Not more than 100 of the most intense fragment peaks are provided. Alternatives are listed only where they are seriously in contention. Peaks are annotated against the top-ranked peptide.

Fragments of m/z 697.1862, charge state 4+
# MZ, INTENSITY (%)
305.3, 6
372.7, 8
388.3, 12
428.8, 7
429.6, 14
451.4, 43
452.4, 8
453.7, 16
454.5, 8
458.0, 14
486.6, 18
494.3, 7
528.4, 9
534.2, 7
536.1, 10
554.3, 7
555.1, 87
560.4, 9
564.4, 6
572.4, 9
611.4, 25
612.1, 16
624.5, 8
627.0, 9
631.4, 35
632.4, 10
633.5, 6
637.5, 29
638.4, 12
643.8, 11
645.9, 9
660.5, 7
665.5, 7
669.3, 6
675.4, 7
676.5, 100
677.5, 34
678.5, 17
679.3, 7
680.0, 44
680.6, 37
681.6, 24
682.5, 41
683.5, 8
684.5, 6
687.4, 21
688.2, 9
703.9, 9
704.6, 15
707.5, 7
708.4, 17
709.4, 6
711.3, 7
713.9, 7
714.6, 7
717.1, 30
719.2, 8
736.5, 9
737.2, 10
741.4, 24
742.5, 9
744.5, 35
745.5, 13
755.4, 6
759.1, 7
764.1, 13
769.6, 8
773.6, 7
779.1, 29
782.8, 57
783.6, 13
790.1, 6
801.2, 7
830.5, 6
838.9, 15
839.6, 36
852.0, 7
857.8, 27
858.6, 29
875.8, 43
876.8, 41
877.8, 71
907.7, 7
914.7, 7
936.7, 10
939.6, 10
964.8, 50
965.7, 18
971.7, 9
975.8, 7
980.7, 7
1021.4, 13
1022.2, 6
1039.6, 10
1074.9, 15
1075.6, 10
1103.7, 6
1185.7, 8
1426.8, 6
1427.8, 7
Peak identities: 451.4 (y_1); 452.4 (y_1 iso1); 536.1 (b_9^2); 555.1 (y_5^2); 560.4 (b_3); 572.4 (y_10^3); 611.4 (y_6^2); 631.4 (b_4); 632.4 (b_4 iso1); 643.8 (y_13^3); 676.5 (y_4); 677.5 (y_4 iso1); 680.0 (y_7^2); 713.9 (b_12^2); 744.5 (b_5); 745.5 (b_5 iso1); 779.1 (b_18^3); 782.8 (b_13^2); 838.9 (b_14^2); 907.7 (y_11^2); 914.7 (b_7); 964.8 (y_13^2); 971.7 (b_8); 1021.4 (y_14^2); 1103.7 (b_16^2); 1185.7 (b_10); 1426.8 (b_12)
Proposed peptide: (+304.21)-LAAAILGGVDQIHIK(+304.21)PGAK(+304.21) isolated at M+1
Certainty: low
Alternatives: (+304.21)-LAAAILGGVDQ(+0.98)IHIK(+304.21)PGAK(+304.21) (very low)
The 1 Da shift has two readings: isotope or deamidation.
Precursor neutral mass: 2784.716 Da (M+1 peak)

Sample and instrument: The sample was prepared from Homo sapiens. Digest: trypsin. Run on Orbitrap Fusion Lumos, fragmented with CID. MS2 resolution: low (0.5 m/z tolerance).